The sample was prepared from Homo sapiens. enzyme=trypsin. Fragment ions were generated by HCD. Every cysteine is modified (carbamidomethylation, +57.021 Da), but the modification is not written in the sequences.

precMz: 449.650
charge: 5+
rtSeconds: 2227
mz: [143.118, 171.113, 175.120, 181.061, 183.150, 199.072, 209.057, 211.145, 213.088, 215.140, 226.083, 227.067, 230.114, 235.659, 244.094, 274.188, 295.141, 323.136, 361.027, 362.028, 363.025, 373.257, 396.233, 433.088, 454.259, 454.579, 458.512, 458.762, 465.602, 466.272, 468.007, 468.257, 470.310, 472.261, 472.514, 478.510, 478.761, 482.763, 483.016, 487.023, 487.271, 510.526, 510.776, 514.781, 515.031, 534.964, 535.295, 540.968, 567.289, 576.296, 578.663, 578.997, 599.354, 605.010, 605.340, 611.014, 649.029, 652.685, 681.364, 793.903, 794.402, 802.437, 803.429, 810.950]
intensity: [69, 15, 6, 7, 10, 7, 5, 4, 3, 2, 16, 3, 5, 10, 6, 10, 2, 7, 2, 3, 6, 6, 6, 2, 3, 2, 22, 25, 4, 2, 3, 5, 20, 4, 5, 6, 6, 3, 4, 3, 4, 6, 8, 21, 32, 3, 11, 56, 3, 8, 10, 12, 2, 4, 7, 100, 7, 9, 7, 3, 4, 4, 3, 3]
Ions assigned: y1 +R = 175.12; y2 +V = 274.19; y3 +V = 373.26; y4 +P = 470.31; y4++ = 235.66; y5 +E = 599.35; y11+++ = 465.60; y13++ +PE = 810.95; y13+++ = 540.97; y14+++ +L = 578.66; y15+++ +P = 611.01; y16+++ +N = 649.03; b2 +GL = 171.11; y13-NH3++ = 802.44; a2 = 143.12; internal-PL-CO = 183.15; internal-PL = 211.15; internal-EN-H2O = 226.08; internal-EN = 244.09; y14+++ iso1 = 579.00
Assignment: GLENPLPERPREKEEPVVR
Estimated confidence: 99%
Other contenders: none in contention
Molecular formula: C97H162N30O31
Monoisotopic mass: 2243.2022 Da
Intensity explained: 57%
Bonds covered: 11 of 18
Protein match: Serine/threonine-protein kinase PLK1 (PLK1, P53350)
Residues: 346-364
Neutral mass: 2243.214 Da